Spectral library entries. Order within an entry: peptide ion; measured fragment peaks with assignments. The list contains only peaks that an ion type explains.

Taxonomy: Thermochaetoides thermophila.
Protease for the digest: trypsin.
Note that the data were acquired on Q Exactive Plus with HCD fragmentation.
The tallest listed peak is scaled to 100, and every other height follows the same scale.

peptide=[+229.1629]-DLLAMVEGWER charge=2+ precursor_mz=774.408
230.169: 100 intact tag
977.448: 98 y8
642.401: 95 b4
345.196: 92 b1
175.119: 89 y1
547.260: 74 y4
571.364: 71 b3
1001.552: 69 b7
458.281: 68 b2
1203.615: 67 y10
1058.573: 66 b8
1090.531: 55 y9
159.091: 54 imm W
872.509: 48 b6
906.409: 30 y7
765.900: 25 precursor-H2O 2+ isotope
430.284: 23 a2
765.402: 22 precursor-H2O 2+
287.133: 15 y2-NH3
102.054: 14 imm E
1373.684: 14 b10
1244.643: 13 b9
How sure: 99%

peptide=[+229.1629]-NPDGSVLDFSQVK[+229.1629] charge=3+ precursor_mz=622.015
376.275: 100 y1
475.344: 79 y2
120.081: 49 imm F
700.346: 48 b5
799.415: 47 b6
690.435: 37 y4
1027.526: 34 b8
603.403: 31 y3
682.336: 26 b5-H2O
344.213: 18 b1
235.107: 14 internal FS
556.293: 13 b3
586.376: 13 y3-NH3
230.170: 12 intact tag
912.500: 11 b7
952.531: 10 y6
613.314: 10 b4
837.503: 9 y5
229.118: 9 internal LD
771.420: 9 a6
216.098: 9 internal SQ
781.405: 6 b6-H2O
673.410: 6 y4-NH3
328.186: 5 internal VLD
263.102: 5 internal DF
672.351: 5 a5
332.124: 4 internal DFS-H2O
350.134: 3 internal DFS
337.207: 3 y4-NH3 2+
672.423: 3 y4-H2O
101.071: 3 imm Q
207.113: 2 internal FS-CO
585.393: 2 y3-H2O
217.097: 2 internal FS-H2O
345.155: 2 internal FSQ-H2O
1065.616: 2 y7
935.510: 2 y6-NH3
363.166: 2 internal FSQ
376.187: 2 internal LDF
934.519: 2 y6-H2O
201.123: 2 internal LD-CO
How sure: 90%